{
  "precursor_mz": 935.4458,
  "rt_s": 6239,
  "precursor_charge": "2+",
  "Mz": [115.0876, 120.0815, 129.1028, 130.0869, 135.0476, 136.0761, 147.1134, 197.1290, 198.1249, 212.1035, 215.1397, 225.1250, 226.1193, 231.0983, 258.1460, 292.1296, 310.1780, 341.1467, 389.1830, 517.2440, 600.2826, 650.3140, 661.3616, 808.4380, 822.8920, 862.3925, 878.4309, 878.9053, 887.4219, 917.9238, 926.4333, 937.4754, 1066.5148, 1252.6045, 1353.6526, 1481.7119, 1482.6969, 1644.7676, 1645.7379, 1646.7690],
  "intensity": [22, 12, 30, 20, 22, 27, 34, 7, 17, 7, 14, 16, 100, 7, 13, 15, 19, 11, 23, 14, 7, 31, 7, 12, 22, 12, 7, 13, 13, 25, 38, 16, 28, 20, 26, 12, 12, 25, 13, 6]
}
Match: PQYQTWEEFSRAAEK
Conf.: 99%
Alternative assignments: none in contention
Mods: none
Chemical formula: C84H120N22O27
Theoretical neutral mass: 1868.8693 Da
Protein's organism: Homo sapiens
Neutral mass: 1868.877 Da
Matched peaks: 147.11 y1 | 661.36 y6 | 808.44 y7 | 937.48 y8 | 1066.51 y9 | 1252.60 y10 | 1353.65 y11 | 1481.71 y12 | 1644.77 y13 | 822.89 y13++ | 226.12 b2 | 389.18 b3 | 517.24 b4 | 862.39 b14++ | 129.10 y1-H2O | 130.09 y1-NH3 | 258.15 y2-H2O | 600.28 b5-H2O | 198.12 a2 | 926.43 p-H2O++ | 292.13 int. QY | 120.08 imm. F | 136.08 imm. Y

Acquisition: Sample organism: Homo sapiens. Digestion was done with trypsin. Peptide fragmentation: HCD.